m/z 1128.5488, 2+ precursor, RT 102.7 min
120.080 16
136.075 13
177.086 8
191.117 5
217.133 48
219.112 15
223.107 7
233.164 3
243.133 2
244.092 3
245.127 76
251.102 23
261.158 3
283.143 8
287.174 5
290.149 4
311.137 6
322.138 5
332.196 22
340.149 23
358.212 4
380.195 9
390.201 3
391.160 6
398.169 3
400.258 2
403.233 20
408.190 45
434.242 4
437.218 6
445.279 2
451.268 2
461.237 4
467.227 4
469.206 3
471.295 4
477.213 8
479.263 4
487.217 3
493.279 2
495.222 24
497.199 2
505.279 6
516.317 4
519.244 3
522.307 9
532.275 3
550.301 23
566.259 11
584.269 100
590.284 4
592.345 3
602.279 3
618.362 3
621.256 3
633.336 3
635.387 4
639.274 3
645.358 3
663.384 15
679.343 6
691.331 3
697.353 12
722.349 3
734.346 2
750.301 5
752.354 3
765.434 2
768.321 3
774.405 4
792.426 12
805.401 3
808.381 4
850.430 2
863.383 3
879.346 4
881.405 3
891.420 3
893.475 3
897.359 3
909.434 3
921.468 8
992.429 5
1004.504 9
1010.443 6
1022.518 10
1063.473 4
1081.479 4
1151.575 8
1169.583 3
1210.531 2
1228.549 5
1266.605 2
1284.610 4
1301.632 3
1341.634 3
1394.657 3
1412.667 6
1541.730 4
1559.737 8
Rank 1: AFIAFLEETFDQFLPFYSA
P(correct): 99%
Formula: C112H150N20O30
Theoretical neutral mass: 2255.0827 Da
Cleavages seen: 16 of 18
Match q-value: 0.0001
Protein match: UPF0637 protein SAV1106 (SAV1106, Q931T8)
Protein's organism: Staphylococcus aureus
Precursor neutral mass: 2255.083 Da
Ions assigned:
ion	m/z
imm F	120.080
imm Y	136.075
y2	177.086
a2	191.117
internal PF-CO	217.133
b2	219.112
internal YS-CO	223.107
internal FI-CO	233.164
internal LE	243.133
internal DQ	244.092
internal PF	245.127
internal YS	251.102
internal FI	261.158
internal FY-CO	283.143
internal FY	311.137
y3-H2O	322.138
b3	332.196
y3	340.149
internal FLP	358.212
internal FLE	390.201
internal FDQ	391.160
internal FYS	398.169
b4	403.233
internal PFY	408.190
internal IAFL	445.279
internal AFLE	461.237
y4-H2O	469.206
internal FIAF	479.263
y4	487.217
internal PFYS	495.222
internal FLPF	505.279
internal FLEE	519.244
a5	522.307
b5	550.301
y5-H2O	566.259
y5	584.269
a6	635.387
b6	663.384
y6-H2O	679.343
y6	697.353
b7	792.426
a8	893.475
b8	921.468
b9-H2O	1004.504
b9	1022.518
b10-H2O	1151.575
b10	1169.583
b11-H2O	1266.605
b11	1284.610
b12-H2O	1394.657
b12	1412.667
b13-H2O	1541.730
b13	1559.737

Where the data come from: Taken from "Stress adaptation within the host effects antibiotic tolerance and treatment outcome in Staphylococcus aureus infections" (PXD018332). The sample derives from Staphylococcus aureus. The study asks how host-mediated stress (acidic pH, neutrophils, murine abscesses) and antibiotic treatment promote antibiotic-tolerant persisters in Staphylococcus aureus. Proteomics of insoluble protein fractions was used to link protein aggregation with dormancy and regrowth. Experimental condition: extract: insoluble protein fraction, trypsin digest. Peptides were produced with trypsin as the protease. Tandem mass spectra were obtained on Q Exactive.